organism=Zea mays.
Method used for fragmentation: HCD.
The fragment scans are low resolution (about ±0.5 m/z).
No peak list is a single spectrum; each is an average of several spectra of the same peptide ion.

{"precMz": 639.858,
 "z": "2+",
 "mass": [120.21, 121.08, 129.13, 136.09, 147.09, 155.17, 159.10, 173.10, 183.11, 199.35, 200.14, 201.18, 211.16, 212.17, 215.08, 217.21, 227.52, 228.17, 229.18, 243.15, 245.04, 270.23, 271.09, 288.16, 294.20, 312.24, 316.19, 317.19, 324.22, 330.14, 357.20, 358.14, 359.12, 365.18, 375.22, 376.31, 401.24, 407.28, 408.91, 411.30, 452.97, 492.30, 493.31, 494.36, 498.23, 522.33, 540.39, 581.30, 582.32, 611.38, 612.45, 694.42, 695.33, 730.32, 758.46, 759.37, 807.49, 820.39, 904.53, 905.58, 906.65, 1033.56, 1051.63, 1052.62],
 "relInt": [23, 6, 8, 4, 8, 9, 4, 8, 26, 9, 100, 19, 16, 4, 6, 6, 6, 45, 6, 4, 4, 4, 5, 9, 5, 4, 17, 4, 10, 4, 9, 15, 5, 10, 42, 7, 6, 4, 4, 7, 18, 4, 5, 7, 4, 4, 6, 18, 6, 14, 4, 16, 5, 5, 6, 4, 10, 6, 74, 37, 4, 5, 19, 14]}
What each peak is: 147.09 y1, 294.20 y2, 365.18 y3, 494.36 y4, 581.30 y5, 694.42 y6, 807.49 y7, 904.53 y8, 452.97 y8^2+, 1051.63 y9, 228.17 b2, 375.22 b3, 129.13 y1-H2O, 1033.56 y9-H2O, 211.16 b2-NH3, 357.20 b3-H2O, 358.14 b3-NH3, 200.14 a2, 120.21 F immonium, 359.12 b3-NH3 13C, 376.31 b3 13C, 582.32 y5 13C, 695.33 y6 13C, 905.58 y8 13C, 1052.62 y9 13C
Ranking: {"NLFPLLSEAFK": "very strong"}
Chemical formula: C62H95N13O16 | Monoisotopic mass: 1277.7020 Da | Bonds covered: 9 of 10 | Order taken from the database: N1-L2